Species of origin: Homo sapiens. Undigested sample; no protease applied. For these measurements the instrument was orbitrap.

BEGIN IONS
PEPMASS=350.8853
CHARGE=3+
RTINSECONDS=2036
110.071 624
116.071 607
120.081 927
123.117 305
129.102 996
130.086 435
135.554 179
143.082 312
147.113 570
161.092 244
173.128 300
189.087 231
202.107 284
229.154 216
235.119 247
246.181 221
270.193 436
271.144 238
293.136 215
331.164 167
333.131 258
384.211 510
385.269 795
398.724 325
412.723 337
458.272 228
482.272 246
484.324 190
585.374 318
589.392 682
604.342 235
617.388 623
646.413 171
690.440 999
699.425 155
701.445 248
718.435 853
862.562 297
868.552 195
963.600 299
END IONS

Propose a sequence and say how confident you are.
* STIRLPHVK	0.99

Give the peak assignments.
129.102 y1-18 | 110.071 Imm-H | 147.113 y1 | 130.086 y1-17 | 862.562 y7 | 161.092 a2 | 189.087 b2 | 458.272 b4 | 246.181 y2 | 229.154 y2-17 | 484.324 TIRL internal